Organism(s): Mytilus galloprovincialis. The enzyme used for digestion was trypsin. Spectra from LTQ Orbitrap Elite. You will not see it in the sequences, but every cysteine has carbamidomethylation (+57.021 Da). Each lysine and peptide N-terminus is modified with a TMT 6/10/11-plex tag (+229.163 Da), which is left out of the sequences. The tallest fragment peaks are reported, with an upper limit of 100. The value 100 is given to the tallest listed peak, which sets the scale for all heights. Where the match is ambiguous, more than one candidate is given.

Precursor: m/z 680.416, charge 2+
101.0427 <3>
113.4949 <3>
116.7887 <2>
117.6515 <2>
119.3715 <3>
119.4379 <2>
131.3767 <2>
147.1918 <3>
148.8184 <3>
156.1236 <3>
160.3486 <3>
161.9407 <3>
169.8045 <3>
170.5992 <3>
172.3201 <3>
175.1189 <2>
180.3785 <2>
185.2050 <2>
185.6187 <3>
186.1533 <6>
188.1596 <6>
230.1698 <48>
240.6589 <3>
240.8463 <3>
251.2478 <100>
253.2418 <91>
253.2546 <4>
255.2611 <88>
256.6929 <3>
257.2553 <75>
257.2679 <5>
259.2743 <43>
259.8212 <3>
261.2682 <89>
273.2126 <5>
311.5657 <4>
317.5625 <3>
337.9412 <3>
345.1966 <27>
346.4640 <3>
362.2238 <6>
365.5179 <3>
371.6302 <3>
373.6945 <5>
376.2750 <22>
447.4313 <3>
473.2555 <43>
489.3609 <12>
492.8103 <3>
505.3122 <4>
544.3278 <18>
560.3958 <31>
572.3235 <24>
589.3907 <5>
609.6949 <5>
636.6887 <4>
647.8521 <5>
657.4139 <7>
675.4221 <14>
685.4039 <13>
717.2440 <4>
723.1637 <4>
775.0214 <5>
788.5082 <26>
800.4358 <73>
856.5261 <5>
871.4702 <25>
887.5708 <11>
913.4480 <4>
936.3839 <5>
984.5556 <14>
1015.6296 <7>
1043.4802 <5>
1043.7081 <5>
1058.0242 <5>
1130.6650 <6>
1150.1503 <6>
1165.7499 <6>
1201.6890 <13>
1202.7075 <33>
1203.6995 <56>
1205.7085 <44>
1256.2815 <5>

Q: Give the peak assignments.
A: 376.28 = y1 +K, 489.36 = y2 +L, 560.40 = y3 +A, 675.42 = y4 +D, 788.51 = y5 +L, 887.57 = y6 +V, 1015.63 = y7 +Q, 345.20 = b1 +D, 473.26 = b2 +Q, 572.32 = b3 +V, 685.40 = b4 +L, 800.44 = b5 +D, 871.47 = b6 +A, 984.56 = b7 +L, 657.41 = y4-H2O, 544.33 = a3, 230.17 = intact tag

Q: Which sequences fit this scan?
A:
- DQVLDALK | 0.99

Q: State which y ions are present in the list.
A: y1, y2, y3, y4, y5, y6 and y7.

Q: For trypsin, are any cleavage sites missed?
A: No.

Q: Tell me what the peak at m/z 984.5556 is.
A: m/z 984.5556 is labelled b7, which refers to the first 7 residues (DQVLDAL), charge 1+.

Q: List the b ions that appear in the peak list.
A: b1, b2, b3, b4, b5, b6 and b7.